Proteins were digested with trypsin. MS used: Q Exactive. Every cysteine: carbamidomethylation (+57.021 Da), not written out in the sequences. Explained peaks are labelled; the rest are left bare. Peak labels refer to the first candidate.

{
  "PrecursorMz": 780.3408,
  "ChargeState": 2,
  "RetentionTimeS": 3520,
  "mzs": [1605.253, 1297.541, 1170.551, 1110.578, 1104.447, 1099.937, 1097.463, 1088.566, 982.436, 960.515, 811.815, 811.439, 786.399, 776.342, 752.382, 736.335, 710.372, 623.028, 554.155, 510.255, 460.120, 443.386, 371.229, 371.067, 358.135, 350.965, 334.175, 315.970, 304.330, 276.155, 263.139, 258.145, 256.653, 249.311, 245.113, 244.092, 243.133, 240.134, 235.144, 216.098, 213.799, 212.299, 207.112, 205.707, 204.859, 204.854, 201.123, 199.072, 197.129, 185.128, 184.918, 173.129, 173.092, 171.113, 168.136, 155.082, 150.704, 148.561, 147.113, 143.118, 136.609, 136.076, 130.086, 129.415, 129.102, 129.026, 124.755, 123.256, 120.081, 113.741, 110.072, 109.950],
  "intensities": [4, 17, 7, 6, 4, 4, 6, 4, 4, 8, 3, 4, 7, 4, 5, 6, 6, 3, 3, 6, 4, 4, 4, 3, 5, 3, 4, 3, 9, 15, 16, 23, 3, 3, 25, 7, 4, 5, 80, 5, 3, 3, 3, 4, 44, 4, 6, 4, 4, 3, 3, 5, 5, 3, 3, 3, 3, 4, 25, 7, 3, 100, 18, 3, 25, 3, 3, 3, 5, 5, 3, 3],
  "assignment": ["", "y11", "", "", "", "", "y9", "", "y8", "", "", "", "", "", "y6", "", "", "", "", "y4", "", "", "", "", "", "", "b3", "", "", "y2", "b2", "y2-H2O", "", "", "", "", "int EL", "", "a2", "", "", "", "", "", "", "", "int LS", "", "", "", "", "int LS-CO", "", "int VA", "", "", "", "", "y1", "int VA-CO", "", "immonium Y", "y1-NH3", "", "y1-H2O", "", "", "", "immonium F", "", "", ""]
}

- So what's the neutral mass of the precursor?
  Evaluating 2 × (m/z − 1.00728) gives 1558.667 Da.

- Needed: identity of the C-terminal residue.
  K (lysine).

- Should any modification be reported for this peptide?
  The answer is no.

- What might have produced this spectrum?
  {"YVAEDDDELSFEK": "99%"}

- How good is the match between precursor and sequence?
  The mass error is -0.3 ppm, as the calculated m/z is 780.3410.